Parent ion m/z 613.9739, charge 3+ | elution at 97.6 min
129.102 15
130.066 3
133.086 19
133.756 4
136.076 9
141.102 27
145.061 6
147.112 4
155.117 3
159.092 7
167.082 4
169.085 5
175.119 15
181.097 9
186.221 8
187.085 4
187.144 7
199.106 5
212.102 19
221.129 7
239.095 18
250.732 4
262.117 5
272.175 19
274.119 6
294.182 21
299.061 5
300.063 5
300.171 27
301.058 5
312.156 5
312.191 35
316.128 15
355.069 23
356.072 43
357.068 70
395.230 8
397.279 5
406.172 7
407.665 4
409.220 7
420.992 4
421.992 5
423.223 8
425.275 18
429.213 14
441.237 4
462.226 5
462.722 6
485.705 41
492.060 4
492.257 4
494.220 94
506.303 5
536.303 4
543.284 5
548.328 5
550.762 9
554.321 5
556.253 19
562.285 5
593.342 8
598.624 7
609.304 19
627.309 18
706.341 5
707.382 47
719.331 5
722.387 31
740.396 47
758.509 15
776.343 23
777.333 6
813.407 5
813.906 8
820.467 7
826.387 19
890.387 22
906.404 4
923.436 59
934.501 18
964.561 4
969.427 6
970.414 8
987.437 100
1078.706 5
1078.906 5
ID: IWEPTILPNGYM[Oxidation]FSR (99%)
Modifications: oxidation on M12
Formula: C86H126N20O23S
Calculated monoisotopic mass: 1838.9025 Da
Precursor error: -1.5 ppm
Matched intensity: 58%
Protein match: Zinc finger MYM-type protein 4 (ZMYM4, Q5VZL5)
Position in protein: 1345-1359
Organism: Homo sapiens
Precursor neutral mass: 1838.900 Da
Residues the ladder does not order: I1-W2, P4-T5, F13-S14
Fragment ions: 136.076 is immonium Y, 159.092 is immonium W, 175.119 is y1, 181.097 is internal PT-18, 199.106 is internal PT, 212.102 is internal PN, 272.175 is a2, 294.182 is internal PTI-18, 300.171 is b2, 312.191 is internal PTI, 316.128 is internal WE, 409.220 is y3, 425.275 is internal PTIL, 429.213 is b3, 441.237 is internal EPTI, 485.705 is y8-17(2+), 492.257 is y4-64, 494.220 is y8(2+), 550.762 is y9(2+), 556.253 is y4, 609.304 is b5-18, 627.309 is b5, 719.331 is y5, 722.387 is b6-18, 740.396 is b6, 776.343 is y6, 826.387 is y7-64, 890.387 is y7, 923.436 is y8-64, 969.427 is y8-18, 970.414 is y8-17, 987.437 is y8

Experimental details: The sample comes from Homo sapiens. Conditions of this sample: strain: U2OS; treatment: hydroxyurea; time: 24 h; extract: His10-SUMO-2 conjugate purification (denaturing). The digest was prepared with trypsin. Precursor fragmentation: HCD.